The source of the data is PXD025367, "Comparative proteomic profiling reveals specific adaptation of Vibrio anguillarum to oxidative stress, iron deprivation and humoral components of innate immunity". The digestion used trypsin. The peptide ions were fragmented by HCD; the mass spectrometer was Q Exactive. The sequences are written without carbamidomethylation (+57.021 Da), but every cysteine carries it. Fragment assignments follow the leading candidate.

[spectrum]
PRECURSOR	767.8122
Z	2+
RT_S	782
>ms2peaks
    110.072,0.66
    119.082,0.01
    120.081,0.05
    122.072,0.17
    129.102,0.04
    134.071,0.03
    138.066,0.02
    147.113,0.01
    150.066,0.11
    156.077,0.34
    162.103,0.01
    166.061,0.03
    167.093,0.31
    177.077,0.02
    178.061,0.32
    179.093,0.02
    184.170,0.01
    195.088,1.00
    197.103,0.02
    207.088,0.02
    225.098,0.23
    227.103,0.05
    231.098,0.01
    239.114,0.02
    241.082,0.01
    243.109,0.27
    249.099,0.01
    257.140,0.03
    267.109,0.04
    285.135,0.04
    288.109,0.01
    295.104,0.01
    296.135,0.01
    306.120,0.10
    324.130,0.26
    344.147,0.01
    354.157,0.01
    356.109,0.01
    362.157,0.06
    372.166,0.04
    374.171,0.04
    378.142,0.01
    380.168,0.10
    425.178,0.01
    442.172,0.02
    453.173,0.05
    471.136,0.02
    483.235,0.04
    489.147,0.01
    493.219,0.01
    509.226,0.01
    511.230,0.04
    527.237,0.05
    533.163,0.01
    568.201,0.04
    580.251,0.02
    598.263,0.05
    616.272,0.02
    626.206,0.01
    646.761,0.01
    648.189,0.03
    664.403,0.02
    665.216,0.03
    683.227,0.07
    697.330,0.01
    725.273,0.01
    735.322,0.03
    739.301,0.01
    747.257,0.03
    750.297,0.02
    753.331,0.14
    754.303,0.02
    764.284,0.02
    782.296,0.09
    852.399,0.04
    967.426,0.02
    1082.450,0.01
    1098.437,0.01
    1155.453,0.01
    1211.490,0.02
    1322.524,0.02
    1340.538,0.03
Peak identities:
y1 +H 156.077
y2 +S 243.109
y3 +H 380.168
y4 +F 527.237
y6 +PE 753.331
y7 +V 852.399
y8 +D 967.426
y9 +D 1082.450
y10 +E 1211.490
y11 +E 1340.538
y12^2 +H 739.301
b2 +GH 195.088
b3 +E 324.130
b4 +E 453.173
b5 +D 568.201
b6 +D 683.227
b7 +V 782.296
b10 +PEF 1155.453
b11^2 +H 646.761
y1-18 138.066
y2-18 225.098
y3-18 362.157
y4-18 509.226
y6-18 735.322
y11-18 1322.524
b2-18 177.077
b3-18 306.120
b6-18 665.216
b7-18 764.284
a2 167.093
a3 296.135
a4 425.178
a7 754.303
internal PE 227.103
internal HE-28 239.114
internal HE-18 249.099
internal FH-28 257.140
internal HE 267.109
internal FH 285.135
internal FHS-18 354.157
internal FHS 372.166
internal PEF 374.171
internal EEDD 489.147
internal PEFH 511.230
internal PEFHS 598.263
imm H 110.072
imm F 120.081
Top candidate: GHEEDDVPEFHSH
Est. probability: 99%
Other possibilities: none
Modifications: none
Chemical formula: C65H87N19O25
Monoisotopic mass: 1533.6120 Da
Error: -1.4 ppm
Share of listed intensity explained: 80%
Cleavages seen: 11 of 12
Measured neutral mass: 1533.610 Da
Specificity: one end was not made by the enzyme
Order taken from the database: P8-E9